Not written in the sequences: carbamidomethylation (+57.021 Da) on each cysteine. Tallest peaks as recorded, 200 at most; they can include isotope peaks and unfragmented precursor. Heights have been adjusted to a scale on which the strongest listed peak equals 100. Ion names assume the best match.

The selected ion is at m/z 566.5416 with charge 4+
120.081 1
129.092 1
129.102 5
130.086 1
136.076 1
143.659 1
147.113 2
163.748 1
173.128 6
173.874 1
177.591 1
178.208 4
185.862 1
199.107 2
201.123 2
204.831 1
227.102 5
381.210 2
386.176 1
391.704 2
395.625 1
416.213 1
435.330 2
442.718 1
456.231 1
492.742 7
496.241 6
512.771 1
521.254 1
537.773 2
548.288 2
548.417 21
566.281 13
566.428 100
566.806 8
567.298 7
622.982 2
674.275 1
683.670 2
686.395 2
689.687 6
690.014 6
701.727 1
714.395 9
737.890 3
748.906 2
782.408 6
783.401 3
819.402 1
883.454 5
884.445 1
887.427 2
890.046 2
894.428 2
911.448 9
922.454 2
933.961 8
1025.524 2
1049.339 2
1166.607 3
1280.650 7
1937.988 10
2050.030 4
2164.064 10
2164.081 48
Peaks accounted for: y1 at 147.113; y3 at 381.210; y4 at 496.241; y7 at 782.408; y7++ at 391.704; y8 at 911.448; y8++ at 456.231; y9++ at 512.771; y10++ at 548.288; y11 at 1166.607; y12 at 1280.650; y15++ at 819.402; y16++ at 883.454; y17+++ at 622.982; y18 at 1937.988; y19+++ at 689.687; y20 at 2164.081; y1-H2O at 129.102; y1-NH3 at 130.086; y8-NH3 at 894.428; PE-CO internal at 199.107; PE internal at 227.102; ATKD internal at 416.213; imm(Y) at 136.076
Putative IDs:
#1 VPEATKDELNAALESAKN(deam)AYK (almost certain, 98%)
Chemical formula: C98H159N25O36; Intensity explained: 35%; Cleavages seen: 15 of 20; Source protein: Probable methylmalonate-semialdehyde/malonate-semialdehyde dehydrogenase [acylating], mitochondrial (LOC113496236, A0A7E5VSR9)

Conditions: Species listed for the study: Spodoptera frugiperda and Trichoplusia ni. Experimental condition: strain: High Five; material: cells; extract: tryptic peptides, high pH reversed-phase prefractionated; method: MaxQuant Andromeda peak list, HCD FTMS. Digestion enzyme: trypsin. Fragment peaks have been charge-reduced to 1+ wherever their charge could be determined.